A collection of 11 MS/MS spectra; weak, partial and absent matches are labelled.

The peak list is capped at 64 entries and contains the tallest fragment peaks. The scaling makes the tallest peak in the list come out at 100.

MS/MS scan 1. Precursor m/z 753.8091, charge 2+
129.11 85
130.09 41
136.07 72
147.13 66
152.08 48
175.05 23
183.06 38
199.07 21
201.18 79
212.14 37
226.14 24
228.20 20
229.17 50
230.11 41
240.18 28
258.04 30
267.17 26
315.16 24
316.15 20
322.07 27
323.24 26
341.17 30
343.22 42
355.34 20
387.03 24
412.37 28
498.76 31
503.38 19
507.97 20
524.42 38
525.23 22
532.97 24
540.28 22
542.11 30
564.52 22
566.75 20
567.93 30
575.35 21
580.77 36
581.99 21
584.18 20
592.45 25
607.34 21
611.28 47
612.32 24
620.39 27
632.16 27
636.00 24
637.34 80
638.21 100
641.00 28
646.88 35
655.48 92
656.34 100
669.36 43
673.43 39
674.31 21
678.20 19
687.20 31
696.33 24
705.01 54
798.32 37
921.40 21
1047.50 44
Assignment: EVSS[Phospho]KEEQS[Phospho]PVK
Assignment confidence: highly likely, 85%
Runners-up: EVS[Phospho]SKEEQS[Phospho]PVK - less likely, 10%
The site of the modification is ambiguous.
Mass error: -1.0 ppm
What each peak is under the best match: 129.11 -> y1-H2O; 147.13 -> y1; 201.18 -> a2; 228.20 -> y2-H2O; 229.17 -> b2; 316.15 -> b3; 343.22 -> y3; 412.37 -> y4-H3PO4; 540.28 -> y5-H3PO4; 611.28 -> b5; 612.32 -> b5 M+1; 620.39 -> y5-H2O; 638.21 -> y5; 669.36 -> y6-H3PO4; 705.01 -> parent-H3PO4(2+); 798.32 -> y7-H3PO4

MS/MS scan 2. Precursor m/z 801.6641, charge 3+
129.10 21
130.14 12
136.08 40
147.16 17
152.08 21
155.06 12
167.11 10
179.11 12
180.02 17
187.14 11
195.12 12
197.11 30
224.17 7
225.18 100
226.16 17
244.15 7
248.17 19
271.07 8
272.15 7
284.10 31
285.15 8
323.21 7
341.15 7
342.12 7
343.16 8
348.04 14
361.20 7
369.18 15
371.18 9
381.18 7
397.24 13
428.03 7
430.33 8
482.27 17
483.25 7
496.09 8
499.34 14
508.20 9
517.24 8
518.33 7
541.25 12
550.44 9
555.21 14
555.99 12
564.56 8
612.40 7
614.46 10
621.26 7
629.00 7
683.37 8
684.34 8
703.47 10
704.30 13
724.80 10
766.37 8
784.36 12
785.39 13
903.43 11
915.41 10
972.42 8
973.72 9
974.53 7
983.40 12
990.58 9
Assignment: HSPGEIT[Phospho]GPGGHFMTS[Phospho]DSSLTK
Assignment confidence: less likely, 20%
Runners-up: HSPGEIT[Phospho]GPGGHFMTSDSS[Phospho]LTK - less likely, 15%; HSPGEIT[Phospho]GPGGHFMT[Phospho]SDSSLTK - less likely, 15%; HSPGEIT[Phospho]GPGGHFMTSDS[Phospho]SLTK - less likely, 15%; something unlisted - less likely, 35%
The site of the modification is ambiguous.
What each peak is under the best match: 129.10 -> y1-H2O; 147.16 -> y1; 197.11 -> a2; 225.18 -> b2; 248.17 -> y2; 343.16 -> y3-H2O; 381.18 -> b8-H3PO4(2+); 508.20 -> b5; 517.24 -> y5-H2O; 555.21 -> b12-H3PO4(2+); 621.26 -> b6; 629.00 -> b13-H3PO4(2+); 704.30 -> b7-H3PO4; 724.80 -> y13(2+); 784.36 -> b7-H2O; 915.41 -> b10-H3PO4; 972.42 -> b11-H3PO4

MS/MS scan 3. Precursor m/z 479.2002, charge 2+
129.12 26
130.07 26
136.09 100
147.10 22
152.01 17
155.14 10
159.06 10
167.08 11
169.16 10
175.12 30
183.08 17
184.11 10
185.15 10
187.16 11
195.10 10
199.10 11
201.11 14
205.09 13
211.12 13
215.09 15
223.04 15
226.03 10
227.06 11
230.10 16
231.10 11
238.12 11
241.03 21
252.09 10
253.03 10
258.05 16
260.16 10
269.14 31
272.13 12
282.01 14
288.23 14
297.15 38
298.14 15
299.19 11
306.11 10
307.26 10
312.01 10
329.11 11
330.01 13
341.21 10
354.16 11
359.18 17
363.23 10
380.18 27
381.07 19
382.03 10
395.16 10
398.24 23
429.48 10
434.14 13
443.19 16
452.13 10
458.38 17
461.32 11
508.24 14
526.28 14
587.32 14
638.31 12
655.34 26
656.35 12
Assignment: no confident match

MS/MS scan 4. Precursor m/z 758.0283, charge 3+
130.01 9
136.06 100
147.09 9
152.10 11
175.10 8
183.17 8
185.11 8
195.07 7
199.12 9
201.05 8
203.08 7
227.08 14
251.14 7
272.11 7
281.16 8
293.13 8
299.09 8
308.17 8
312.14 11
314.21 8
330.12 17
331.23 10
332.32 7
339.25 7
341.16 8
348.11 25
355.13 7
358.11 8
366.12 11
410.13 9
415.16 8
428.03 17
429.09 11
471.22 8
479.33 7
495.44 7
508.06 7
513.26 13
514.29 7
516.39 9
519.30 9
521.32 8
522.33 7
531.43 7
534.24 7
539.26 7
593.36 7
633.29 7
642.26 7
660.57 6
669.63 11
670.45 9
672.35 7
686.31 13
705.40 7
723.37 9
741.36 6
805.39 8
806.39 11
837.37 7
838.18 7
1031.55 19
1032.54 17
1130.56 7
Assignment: TTYLEDLPPLPEYELS[Phospho]PSK
Assignment confidence: almost certain, 98%
Mass error: +1.4 ppm
What each peak is: 130.01 -> y1-NH3; 136.06 -> Y immonium; 147.09 -> y1; 175.10 -> a2; 185.11 -> b2-H2O; 203.08 -> b2; 314.21 -> y3-NH3; 348.11 -> b3-H2O; 366.12 -> b3; 479.33 -> b4; 513.26 -> y5-H3PO4; 593.36 -> y5-H2O; 642.26 -> y6-H3PO4; 705.40 -> b6-H2O; 723.37 -> b6; 805.39 -> y7-H3PO4; 1031.55 -> y9-H3PO4

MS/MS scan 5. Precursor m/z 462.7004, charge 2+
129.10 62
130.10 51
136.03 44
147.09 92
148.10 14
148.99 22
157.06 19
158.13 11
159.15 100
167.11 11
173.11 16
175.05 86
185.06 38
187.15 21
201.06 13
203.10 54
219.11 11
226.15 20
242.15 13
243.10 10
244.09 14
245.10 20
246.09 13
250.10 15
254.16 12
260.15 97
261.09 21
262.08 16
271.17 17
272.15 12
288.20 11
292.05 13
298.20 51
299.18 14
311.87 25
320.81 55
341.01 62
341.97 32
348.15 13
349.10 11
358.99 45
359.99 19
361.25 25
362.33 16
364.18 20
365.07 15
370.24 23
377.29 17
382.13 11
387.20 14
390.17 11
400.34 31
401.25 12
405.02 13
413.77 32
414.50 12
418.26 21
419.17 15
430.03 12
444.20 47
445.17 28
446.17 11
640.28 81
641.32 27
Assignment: SVGS[Phospho]HTTR
Assignment confidence: highly likely, 95%
Mass error: +0.0 ppm
What each peak is: 157.06 -> y1-H2O; 159.15 -> a2; 175.05 -> y1; 187.15 -> b2; 226.15 -> b3-H2O; 244.09 -> b3; 320.81 -> y6-H3PO4(2+); 377.29 -> y3; 413.77 -> parent-H3PO4(2+); 640.28 -> y6-H3PO4; 641.32 -> y6-H3PO4 M+1

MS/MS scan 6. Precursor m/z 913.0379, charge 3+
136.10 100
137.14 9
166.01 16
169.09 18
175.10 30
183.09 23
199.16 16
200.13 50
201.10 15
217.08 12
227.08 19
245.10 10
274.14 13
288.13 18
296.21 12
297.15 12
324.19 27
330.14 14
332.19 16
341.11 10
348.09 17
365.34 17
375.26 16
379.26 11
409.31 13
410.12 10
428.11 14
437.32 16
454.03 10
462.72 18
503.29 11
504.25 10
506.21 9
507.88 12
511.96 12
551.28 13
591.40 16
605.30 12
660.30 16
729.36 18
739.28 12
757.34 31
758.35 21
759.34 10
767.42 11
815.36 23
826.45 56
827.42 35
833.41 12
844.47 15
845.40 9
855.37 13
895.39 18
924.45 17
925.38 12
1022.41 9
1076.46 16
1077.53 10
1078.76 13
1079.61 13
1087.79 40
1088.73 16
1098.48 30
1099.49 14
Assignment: AQPAPPELNSESEDYS[Phospho]PSS[Phospho]SETVR
Assignment confidence: about even, 60%
Runners-up: AQPAPPELNSESEDYSPS[Phospho]S[Phospho]SETVR - less likely, 20%; AQPAPPELNSESEDYS[Phospho]PSSS[Phospho]ETVR - less likely, 5%
The site of the modification is ambiguous.
What each peak is under the best match: 136.10 -> Y immonium; 175.10 -> y1; 183.09 -> b2-NH3; 200.13 -> b2; 274.14 -> y2; 296.21 -> y5(2+); 297.15 -> b3; 375.26 -> y3; 591.40 -> y5; 660.30 -> y6-H3PO4; 844.47 -> y8-H3PO4; 924.45 -> y8-H2O; 925.38 -> y8-H2O M+1

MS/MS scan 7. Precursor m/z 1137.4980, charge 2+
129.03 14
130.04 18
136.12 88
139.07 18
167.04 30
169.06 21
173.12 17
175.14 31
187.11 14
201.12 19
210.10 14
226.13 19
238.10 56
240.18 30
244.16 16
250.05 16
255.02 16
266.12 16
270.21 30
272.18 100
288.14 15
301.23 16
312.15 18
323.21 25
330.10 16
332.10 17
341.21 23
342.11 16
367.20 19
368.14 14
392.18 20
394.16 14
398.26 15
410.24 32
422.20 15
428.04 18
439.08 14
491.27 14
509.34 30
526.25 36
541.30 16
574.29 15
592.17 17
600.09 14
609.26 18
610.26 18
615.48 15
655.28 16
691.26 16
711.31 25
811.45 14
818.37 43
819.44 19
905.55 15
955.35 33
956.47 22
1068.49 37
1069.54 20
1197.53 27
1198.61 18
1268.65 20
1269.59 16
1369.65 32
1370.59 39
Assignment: SLS[Phospho]PAATVTAELHYEQGS[Phospho]PR
Assignment confidence: more likely than not, 65%
Runners-up: SLSPAAT[Phospho]VTAELHYEQGS[Phospho]PR - less likely, 30%
The site of the modification is ambiguous.
What each peak is under the best match: 136.12 -> Y immonium; 173.12 -> a2; 175.14 -> y1; 201.12 -> b2; 270.21 -> b3-H3PO4; 272.18 -> y2; 341.21 -> y3-H3PO4; 367.20 -> b4-H3PO4; 398.26 -> y4-H3PO4; 422.20 -> y3-NH3; 439.08 -> y3; 509.34 -> b6-H3PO4; 526.25 -> y5-H3PO4; 610.26 -> b7-H3PO4; 655.28 -> y6-H3PO4; 818.37 -> y7-H3PO4; 819.44 -> y7-H3PO4 M+1; 955.35 -> y8-H3PO4; 956.47 -> y8-H3PO4 M+1; 1068.49 -> y9-H3PO4; 1069.54 -> y9-H3PO4 M+1; 1197.53 -> y10-H3PO4; 1198.61 -> y10-H3PO4 M+1; 1268.65 -> y11-H3PO4; 1269.59 -> y11-H3PO4 M+1; 1369.65 -> y12-H3PO4

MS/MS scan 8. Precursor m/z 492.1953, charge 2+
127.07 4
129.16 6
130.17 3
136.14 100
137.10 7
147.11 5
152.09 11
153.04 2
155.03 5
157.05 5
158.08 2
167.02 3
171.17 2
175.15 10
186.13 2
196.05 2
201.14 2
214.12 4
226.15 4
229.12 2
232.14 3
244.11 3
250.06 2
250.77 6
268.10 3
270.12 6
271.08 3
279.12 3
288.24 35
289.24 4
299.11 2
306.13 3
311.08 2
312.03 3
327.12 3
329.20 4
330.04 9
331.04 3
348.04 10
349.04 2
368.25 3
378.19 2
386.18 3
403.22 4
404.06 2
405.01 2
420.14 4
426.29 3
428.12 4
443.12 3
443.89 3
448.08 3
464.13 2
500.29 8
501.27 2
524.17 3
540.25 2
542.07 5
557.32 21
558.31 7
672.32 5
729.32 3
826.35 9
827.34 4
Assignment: S[Phospho]SGDGPDLR
Assignment confidence: about even, 50%
Runners-up: SS[Phospho]GDGPDLR - about even, 50%
The site of the modification is ambiguous.
What each peak is under the best match: 157.05 -> b2-H3PO4; 175.15 -> y1; 214.12 -> b3-H3PO4; 288.24 -> y2; 312.03 -> b3; 329.20 -> b4-H3PO4; 403.22 -> y3; 500.29 -> y4; 501.27 -> y4 M+1; 540.25 -> y5-NH3; 557.32 -> y5; 558.31 -> y5 M+1; 672.32 -> y6; 729.32 -> y7

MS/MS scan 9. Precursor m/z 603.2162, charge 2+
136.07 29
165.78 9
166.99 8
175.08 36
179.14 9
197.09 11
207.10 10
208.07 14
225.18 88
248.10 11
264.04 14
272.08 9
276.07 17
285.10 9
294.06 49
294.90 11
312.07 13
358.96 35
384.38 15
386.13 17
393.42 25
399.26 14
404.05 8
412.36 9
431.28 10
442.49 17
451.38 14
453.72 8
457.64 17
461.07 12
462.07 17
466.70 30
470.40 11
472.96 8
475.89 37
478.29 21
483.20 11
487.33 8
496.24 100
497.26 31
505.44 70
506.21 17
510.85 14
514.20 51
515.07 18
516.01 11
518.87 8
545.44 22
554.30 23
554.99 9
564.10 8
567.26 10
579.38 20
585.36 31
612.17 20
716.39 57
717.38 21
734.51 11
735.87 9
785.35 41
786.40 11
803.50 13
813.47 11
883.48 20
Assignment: SHS[Phospho]HT[Phospho]PSHR
Assignment confidence: highly likely, 90%
Runners-up: S[Phospho]HSHT[Phospho]PSHR - less likely, 10%
The site of the modification is ambiguous.
Mass error: +0.2 ppm
What each peak is under the best match: 175.08 -> y1; 197.09 -> a2; 207.10 -> b2-H2O; 225.18 -> b2; 294.06 -> b3-H3PO4; 312.07 -> y2; 358.96 -> y6-H3PO4(2+); 399.26 -> y3; 431.28 -> b4-H3PO4; 496.24 -> y4; 497.26 -> y4 M+1; 554.30 -> parent-H3PO4(2+); 579.38 -> y5-H3PO4; 612.17 -> b5-H3PO4; 716.39 -> y6-H3PO4; 717.38 -> y6-H3PO4 M+1; 883.48 -> y7-H3PO4

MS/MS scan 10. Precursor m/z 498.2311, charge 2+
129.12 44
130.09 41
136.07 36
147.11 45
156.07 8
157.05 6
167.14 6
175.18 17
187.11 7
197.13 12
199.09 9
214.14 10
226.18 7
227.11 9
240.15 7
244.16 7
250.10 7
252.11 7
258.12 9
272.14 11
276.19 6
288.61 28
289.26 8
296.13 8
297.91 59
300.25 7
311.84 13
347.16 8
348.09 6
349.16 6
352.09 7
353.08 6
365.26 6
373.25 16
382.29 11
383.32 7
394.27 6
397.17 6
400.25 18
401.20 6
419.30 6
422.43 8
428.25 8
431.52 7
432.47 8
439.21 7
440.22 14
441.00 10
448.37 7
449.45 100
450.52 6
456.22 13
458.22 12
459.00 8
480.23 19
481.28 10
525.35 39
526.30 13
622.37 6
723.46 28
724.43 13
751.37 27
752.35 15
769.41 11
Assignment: EQPSVLS[Phospho]R
Assignment confidence: more likely than not, 80%
Runners-up: EQPS[Phospho]VLSR - less likely, 10%
The site of the modification is ambiguous.
What each peak is under the best match: 175.18 -> y1; 240.15 -> b2-H2O; 244.16 -> y2-H3PO4; 258.12 -> b2; 449.45 -> parent-H3PO4(2+); 456.22 -> y4-H3PO4; 723.46 -> b7-H3PO4; 724.43 -> b7-H3PO4 M+1

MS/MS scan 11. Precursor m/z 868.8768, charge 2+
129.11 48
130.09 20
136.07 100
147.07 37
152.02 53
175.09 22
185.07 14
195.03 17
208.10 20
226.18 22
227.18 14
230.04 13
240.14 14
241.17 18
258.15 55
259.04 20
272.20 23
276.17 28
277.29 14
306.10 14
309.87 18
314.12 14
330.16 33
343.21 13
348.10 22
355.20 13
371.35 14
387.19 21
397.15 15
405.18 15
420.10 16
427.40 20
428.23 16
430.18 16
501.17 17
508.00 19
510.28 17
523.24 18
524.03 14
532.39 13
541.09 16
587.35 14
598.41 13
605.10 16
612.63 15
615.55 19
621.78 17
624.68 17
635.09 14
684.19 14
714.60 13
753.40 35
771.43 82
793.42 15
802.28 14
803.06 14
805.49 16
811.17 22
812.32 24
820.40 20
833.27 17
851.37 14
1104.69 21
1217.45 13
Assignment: QEDGQGPRPS[Phospho]SIEEK
Assignment confidence: more likely than not, 80%
Runners-up: QEDGQGPRPSS[Phospho]IEEK - less likely, 15%
The site of the modification is ambiguous.
What each peak is under the best match: 129.11 -> y1-H2O; 147.07 -> y1; 230.04 -> a2; 240.14 -> b2-H2O; 241.17 -> b2-NH3; 258.15 -> b2; 276.17 -> y2; 355.20 -> b3-H2O; 387.19 -> y3-H2O; 405.18 -> y3; 430.18 -> b4; 541.09 -> b5-NH3; 587.35 -> a6 or y5-H2O; 771.43 -> y7-H3PO4; 851.37 -> b8-NH3 or y7-H2O

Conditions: Source species: Mus musculus. The instrument in this experiment was Orbitrap Fusion Lumos. Fragment m/z values are accurate only to about 0.5.